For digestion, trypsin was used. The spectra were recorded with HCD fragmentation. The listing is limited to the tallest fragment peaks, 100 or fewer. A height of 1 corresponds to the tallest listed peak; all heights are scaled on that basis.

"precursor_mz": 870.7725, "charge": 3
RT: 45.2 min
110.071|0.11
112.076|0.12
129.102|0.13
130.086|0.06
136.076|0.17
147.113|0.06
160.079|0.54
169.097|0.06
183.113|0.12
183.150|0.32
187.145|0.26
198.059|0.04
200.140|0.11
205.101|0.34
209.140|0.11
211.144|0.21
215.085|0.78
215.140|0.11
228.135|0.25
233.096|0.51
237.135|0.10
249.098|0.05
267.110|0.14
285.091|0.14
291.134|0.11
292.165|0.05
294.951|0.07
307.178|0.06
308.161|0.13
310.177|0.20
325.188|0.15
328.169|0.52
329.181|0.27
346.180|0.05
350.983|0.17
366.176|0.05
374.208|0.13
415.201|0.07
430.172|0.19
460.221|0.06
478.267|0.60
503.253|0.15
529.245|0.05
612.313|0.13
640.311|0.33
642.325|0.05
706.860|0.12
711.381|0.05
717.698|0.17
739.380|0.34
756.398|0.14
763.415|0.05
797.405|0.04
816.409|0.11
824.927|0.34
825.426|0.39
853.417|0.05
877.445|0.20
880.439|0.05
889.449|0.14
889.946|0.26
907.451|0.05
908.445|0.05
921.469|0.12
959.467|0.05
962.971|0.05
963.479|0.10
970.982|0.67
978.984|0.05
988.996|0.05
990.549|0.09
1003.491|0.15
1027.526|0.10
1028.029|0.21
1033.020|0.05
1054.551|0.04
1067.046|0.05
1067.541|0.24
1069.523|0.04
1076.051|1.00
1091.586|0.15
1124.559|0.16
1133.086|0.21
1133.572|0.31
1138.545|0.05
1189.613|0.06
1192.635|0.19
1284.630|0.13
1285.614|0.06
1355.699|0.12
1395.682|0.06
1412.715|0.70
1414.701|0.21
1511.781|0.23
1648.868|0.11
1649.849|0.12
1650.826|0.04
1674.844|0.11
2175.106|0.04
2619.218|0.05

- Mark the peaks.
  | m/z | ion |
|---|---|
| 147.113 | y1 |
| 310.177 | y2 |
| 478.267 | y4 |
| 763.415 | y6 |
| 1091.586 | y9 |
| 1192.635 | y10 |
| 1355.699 | y11 |
| 1412.715 | y12 |
| 706.860 | y12(2+) |
| 1511.781 | y13 |
| 756.398 | y13(2+) |
| 824.927 | y14(2+) |
| 889.449 | y15(2+) |
| 970.982 | y16(2+) |
| 1027.526 | y17(2+) |
| 1076.051 | y18(2+) |
| 1189.613 | y20(2+) |
| 233.096 | b2 |
| 346.180 | b3 |
| 460.221 | b4 |
| 129.102 | y1-H2O |
| 130.086 | y1-NH3 |
| 292.165 | y2-H2O |
| 1395.682 | y12-NH3 |
| 880.439 | y15-H2O(2+) |
| 1067.541 | y18-NH3(2+) |
| 1124.559 | y19-NH3(2+) |
| 215.085 | b2-H2O |
| 328.169 | b3-H2O |
| 205.101 | a2 |
| 169.097 | int PA |
| 183.150 | int PI-CO |
| 187.145 | int TI-CO |
| 200.140 | int IN-CO |
| 209.140 | int HV-CO |
| 211.144 | int PI |
| 215.140 | int TI |
| 228.135 | int IN |
| 237.135 | int HV |
| 249.098 | int EH-H2O |
| 267.110 | int EH |
| 325.188 | int INP |
| 329.181 | int TIN |
| 366.176 | int EHV |
| 374.208 | int PIY |
| 430.172 | int YEH |
| 503.253 | int PIYE |
| 529.245 | int YEHV |
| 640.311 | int PIYEH |
| 739.380 | int PIYEHV |
| 110.071 | imm(H) |
| 136.076 | imm(Y) |
| 825.426 | y14(2+)+i |
| 889.946 | y15(2+)+i |
| 1028.029 | y17(2+)+i |

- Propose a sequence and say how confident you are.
  - MTINPIYEHVGYTTLNREPAYK | 99%

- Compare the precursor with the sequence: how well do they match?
  The calculated m/z comes out at 870.7722, for an error of +0.3 ppm.